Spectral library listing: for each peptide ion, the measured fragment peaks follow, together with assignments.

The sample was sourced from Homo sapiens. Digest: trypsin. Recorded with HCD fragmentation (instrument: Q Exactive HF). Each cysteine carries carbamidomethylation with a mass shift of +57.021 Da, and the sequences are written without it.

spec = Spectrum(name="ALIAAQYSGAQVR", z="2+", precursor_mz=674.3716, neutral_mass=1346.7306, mzs=[101.0706, 102.0548, 104.0526, 110.0710, 112.0497, 115.0863, 116.0704, 120.0805, 127.0862, 129.0652, 129.1019, 130.0858, 130.0958, 131.0807, 136.0629, 136.0753, 141.0651, 141.1018, 143.0817, 143.1179, 147.1128, 152.0564, 155.0808, 157.1332, 159.0765, 169.0969, 169.1329, 171.0763, 171.1122, 173.1280, 175.1189, 177.1009, 183.0761, 183.1489, 185.1282, 186.0872, 186.1287, 187.1063, 188.1022, 197.1277, 199.1806, 200.1021, 201.1223, 211.1423, 211.1809, 214.1172, 215.1394, 217.0802, 218.1504, 226.1189, 226.1546, 240.0985, 242.1503, 244.1651, 253.1907, 256.1654, 268.1635, 271.1394, 284.1602, 286.1382, 298.2115, 301.1865, 317.1823, 319.1096, 327.2022, 329.1864, 369.2489, 385.0957, 396.2252, 402.2426, 412.2889, 414.2338, 460.2530, 473.2793, 497.2752, 530.3024, 542.2231, 554.3047, 617.3331, 728.3497, 752.4387, 760.3363, 780.3982, 785.3701, 857.3951, 858.3983, 859.4023, 890.4410, 891.4262, 904.4478, 908.4554, 909.4714, 910.4718, 932.4380, 933.4388, 979.4941, 1050.5270, 1102.5093, 1103.5029, 1163.6108], intensities=[50, 30, 8, 52, 7, 20, 6, 61, 8, 7, 75, 24, 6, 5, 8, 40, 6, 8, 30, 32, 32, 17, 20, 61, 7, 7, 7, 73, 9, 25, 42, 7, 7, 5, 100, 8, 5, 4, 8, 7, 6, 19, 9, 6, 8, 8, 5, 5, 5, 6, 18, 6, 9, 41, 8, 27, 7, 7, 24, 5, 39, 22, 6, 4, 23, 6, 17, 5, 5, 8, 6, 56, 6, 5, 7, 21, 6, 19, 48, 7, 6, 8, 69, 13, 17, 35, 40, 5, 8, 34, 63, 27, 39, 21, 25, 71, 85, 6, 15, 16], ann=["immonium Q", "", "", "", "", "", "", "", "", "", "", "", "", "", "", "immonium Y", "", "", "", "", "", "", "", "a_2", "", "", "", "", "", "", "y_1", "", "", "", "b_2", "", "", "", "", "", "", "", "", "", "", "", "", "", "", "", "", "", "", "", "", "internal IAA", "", "internal AAQ", "", "", "b_3", "", "", "", "", "", "b_4", "", "", "y_3", "", "", "", "y_4", "", "y_5", "", "", "y_6", "", "", "", "y_7", "", "", "", "", "y_8-H2O", "y_8-NH3", "", "y_8", "", "", "", "", "y_9", "y_10", "", "", "y_11"])
Match confidence: almost certain

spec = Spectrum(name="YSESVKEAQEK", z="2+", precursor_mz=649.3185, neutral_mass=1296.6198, mzs=[91.0541, 101.0706, 102.0549, 110.0712, 127.0859, 129.1022, 130.0861, 136.0759, 143.0819, 145.0977, 147.1126, 171.0763, 175.1186, 199.0722, 210.8962, 223.1076, 233.0918, 251.1032, 258.1471, 276.1526, 304.1136, 362.1346, 449.1635, 475.2534, 586.2834, 604.2941, 732.3912, 733.3849, 831.4489, 918.4838, 1047.5242, 1134.5702], intensities=[7, 9, 19, 7, 8, 45, 19, 100, 5, 5, 26, 17, 5, 6, 39, 26, 16, 22, 12, 5, 5, 8, 6, 9, 7, 18, 37, 10, 6, 28, 10, 7], ann=["", "immonium Q", "immonium E", "", "", "y_1-H2O", "y_1-NH3", "immonium Y", "", "", "y_1", "", "", "", "", "a_2", "b_2-H2O", "b_2", "y_2-H2O", "y_2", "internal SES", "b_3-H2O", "b_4-H2O", "y_4", "y_5-H2O", "y_5", "y_6", "", "y_7", "y_8", "y_9", "y_10"])
Match confidence: almost certain

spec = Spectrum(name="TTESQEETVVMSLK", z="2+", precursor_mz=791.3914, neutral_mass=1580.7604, mzs=[110.0710, 112.0752, 120.0804, 129.0652, 129.1022, 130.0861, 131.1172, 136.0755, 141.0652, 143.0808, 143.1178, 147.1128, 157.0971, 159.0759, 167.0805, 171.0760, 173.1282, 175.1064, 177.1019, 185.0916, 199.0706, 199.1071, 201.1229, 203.1022, 203.1216, 213.0864, 216.0975, 217.0983, 227.1012, 231.0968, 241.0808, 258.1070, 260.1964, 288.1332, 300.1149, 302.7700, 314.1330, 327.1282, 332.1438, 345.1406, 347.2294, 391.2378, 401.1663, 436.1971, 456.1696, 478.2688, 509.2330, 577.3372, 676.4019, 703.3436, 777.4494, 875.3969, 906.4974, 907.4894, 1003.4510, 1017.5157, 1035.5394, 1146.5563, 1163.5587, 1250.6284, 1252.6206, 1379.6571, 1380.6617], intensities=[20, 18, 31, 5, 35, 70, 4, 32, 17, 6, 4, 31, 25, 7, 4, 15, 8, 49, 4, 100, 8, 6, 6, 44, 5, 6, 8, 6, 16, 15, 8, 5, 6, 14, 5, 5, 34, 15, 7, 4, 44, 4, 7, 6, 6, 47, 4, 45, 17, 6, 38, 7, 30, 18, 6, 5, 54, 6, 17, 35, 7, 14, 18], ann=["", "", "", "", "y_1-H2O", "y_1-NH3", "", "", "", "", "", "y_1", "", "", "", "", "internal TV-CO", "a_2", "", "b_2-H2O", "", "", "internal TV", "b_2", "", "internal TE-H2O", "internal SQ", "", "", "internal TE", "", "internal QE", "y_2", "", "", "", "b_3-H2O", "internal ESQ-H2O", "b_3", "internal ESQ", "y_3", "", "b_4-H2O", "", "", "y_4", "", "y_5", "y_6", "", "y_7", "", "y_8", "", "", "", "y_9", "", "", "y_11", "", "y_12", "y_12 13C"])
Match confidence: almost certain

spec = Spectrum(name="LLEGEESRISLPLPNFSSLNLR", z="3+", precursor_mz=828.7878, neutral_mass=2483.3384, mzs=[171.0761, 171.1130, 173.1282, 175.1190, 177.9986, 183.1121, 183.1495, 184.1079, 185.0918, 185.1649, 187.1086, 192.0150, 197.1281, 199.1077, 199.1802, 200.1400, 201.1232, 205.9765, 209.9712, 210.0252, 211.1437, 212.1028, 213.1598, 215.1385, 217.1336, 226.1196, 227.1035, 227.1755, 228.1341, 229.1182, 231.1138, 233.1651, 235.1068, 239.9639, 242.1505, 243.1339, 244.1653, 245.1293, 249.1247, 258.1086, 261.1591, 262.1522, 263.1025, 267.1121, 271.1467, 272.1707, 277.1217, 288.2037, 296.9839, 309.9720, 316.1657, 318.1451, 325.1880, 334.1764, 350.1469, 359.1715, 373.1504, 402.2453, 427.9635, 497.3043, 515.3276, 517.9531, 524.2806, 560.9429, 566.3657, 601.3291, 602.3538, 687.3505, 689.3965, 699.3779, 731.4114, 782.3938, 830.4641, 836.4664, 853.4241, 914.4243, 940.4590, 950.5038, 952.4824, 983.4703, 1001.4873, 1027.5380, 1029.5304, 1030.5229, 1039.5992, 1047.3199, 1047.5592, 1053.5477, 1065.5697, 1096.5546, 1114.5610, 1130.0936, 1199.6538, 1200.6425, 1211.6304, 1227.6667, 1229.6570, 1257.7010, 1409.7976, 1437.7992], intensities=[5, 4, 10, 38, 3, 5, 39, 4, 5, 16, 6, 4, 10, 3, 59, 4, 13, 10, 4, 4, 17, 38, 10, 12, 3, 4, 5, 34, 5, 6, 3, 10, 5, 3, 3, 5, 4, 5, 4, 3, 4, 4, 3, 3, 3, 4, 3, 6, 3, 5, 12, 6, 4, 3, 3, 6, 3, 4, 5, 5, 4, 20, 3, 16, 4, 13, 16, 3, 33, 4, 3, 5, 8, 26, 10, 3, 18, 31, 10, 4, 11, 5, 4, 5, 4, 4, 100, 6, 5, 4, 15, 5, 21, 13, 10, 38, 5, 22, 26, 33], ann=["", "", "internal IS-CO", "y_1", "", "internal IS-H2O", "internal LP-CO", "internal PN-CO", "", "", "", "", "", "", "a_2", "internal LN-CO", "internal IS", "", "", "", "internal LP", "internal PN", "", "internal LE-CO", "", "", "", "b_2", "internal LN", "", "", "", "internal FS", "", "", "internal LE", "", "", "", "", "", "", "", "", "", "", "", "y_2", "", "", "", "", "internal LPN", "", "", "internal PNF", "", "y_3", "", "", "y_4", "", "y_9(2+)", "", "", "", "y_5", "", "y_6", "", "", "", "", "y_7", "", "", "", "y_8", "", "", "", "b_9", "y_9-H2O", "y_9-NH3", "", "", "y_9", "", "", "b_10-H2O", "b_10", "", "", "", "", "b_11", "", "y_11", "a_13", "b_13"])
Match confidence: almost certain